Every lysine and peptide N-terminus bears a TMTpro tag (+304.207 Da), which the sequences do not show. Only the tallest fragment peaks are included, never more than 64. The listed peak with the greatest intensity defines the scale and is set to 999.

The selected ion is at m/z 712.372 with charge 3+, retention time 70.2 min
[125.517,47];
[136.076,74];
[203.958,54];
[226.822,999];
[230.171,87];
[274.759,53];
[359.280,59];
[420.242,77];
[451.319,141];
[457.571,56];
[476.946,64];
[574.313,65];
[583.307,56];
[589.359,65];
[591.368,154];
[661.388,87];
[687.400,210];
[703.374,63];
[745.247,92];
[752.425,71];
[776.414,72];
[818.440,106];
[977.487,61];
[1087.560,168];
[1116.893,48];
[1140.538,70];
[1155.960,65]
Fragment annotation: y(5) = 661.388 | y(6) +D = 776.414 | y(9) +PVD = 1087.560 | b(1) +D = 420.242 | b(3) +PG = 574.313 | b(4) +L = 687.400 | b(5) +M = 818.440
Putative IDs:
1. DPGLMMVPVDDHLVHR | 90%
PTMs: only the fixed ones; Calculated monoisotopic mass: 2134.0988 Da; Explained intensity: 25%; Bond coverage: 7 of 15; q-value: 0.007; Protein match: Peptidase (B9G79_10305, A0A1Z3N8Y4); Location: 40-55; Species: Bdellovibrio bacteriovorus; Stretches of unproven order: P2-G3, M6-V7, P8-D10, H12-R16

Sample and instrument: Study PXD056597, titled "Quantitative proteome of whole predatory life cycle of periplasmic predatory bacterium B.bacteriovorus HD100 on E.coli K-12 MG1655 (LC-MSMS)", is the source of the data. The sample was obtained from Bdellovibrio bacteriovorus HD100. Conditions of this sample: strain: HD100 and K-12 MG1655; material: cell pellet; genotype: wild type; medium: Ca/HEPES buffer. Digestion of the proteins employed trypsin. These spectra were measured on Orbitrap Fusion Lumos.